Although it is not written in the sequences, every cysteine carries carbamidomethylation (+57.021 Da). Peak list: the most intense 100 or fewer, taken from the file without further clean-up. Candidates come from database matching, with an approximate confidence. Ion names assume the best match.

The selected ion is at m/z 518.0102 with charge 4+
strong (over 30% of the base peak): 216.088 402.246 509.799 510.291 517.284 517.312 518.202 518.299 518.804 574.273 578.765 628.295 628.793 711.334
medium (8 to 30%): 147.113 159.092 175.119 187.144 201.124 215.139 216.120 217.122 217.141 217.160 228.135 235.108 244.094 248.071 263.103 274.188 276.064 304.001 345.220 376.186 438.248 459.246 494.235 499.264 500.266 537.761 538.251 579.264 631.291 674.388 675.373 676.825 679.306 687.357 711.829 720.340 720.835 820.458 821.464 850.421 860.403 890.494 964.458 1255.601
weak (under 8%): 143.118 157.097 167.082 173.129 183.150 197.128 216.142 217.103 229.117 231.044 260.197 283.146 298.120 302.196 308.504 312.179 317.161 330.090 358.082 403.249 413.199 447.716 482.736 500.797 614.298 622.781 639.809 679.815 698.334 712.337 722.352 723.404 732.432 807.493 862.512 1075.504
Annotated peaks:
ion	m/z
y1	175.119
y2	274.188
y3	345.220
y4	402.246
b2	263.103
b3	376.186
b9^2	578.765
b10	1255.601
b10^2	628.295
b11^2	676.825
b12^2	720.340
y5-H2O	499.264
b7-H2O^2	447.716
b12-H2O^2	711.334
a2	235.108
int(GAV)	228.135
int(DGA)	244.094
Imm-W	159.092
y4 13C	403.249
b9^2 13C	579.264
b10^2 13C	628.793
b12^2 13C	720.835
Proposed peptides:
1) DFIWGHREDVPSLDGAVR | secure, 99%
Mods: none
Calculated mass: 2068.0126 Da
Bonds covered: 10 of 17

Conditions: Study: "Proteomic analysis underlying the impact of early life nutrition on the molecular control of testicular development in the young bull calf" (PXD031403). The sample was prepared from Bos taurus. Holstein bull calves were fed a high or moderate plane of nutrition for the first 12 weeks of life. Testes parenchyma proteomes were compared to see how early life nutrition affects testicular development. Experimental condition: material: testes parenchyma. The protease used was trypsin. The spectra come from Q Exactive, and fragmentation was by HCD.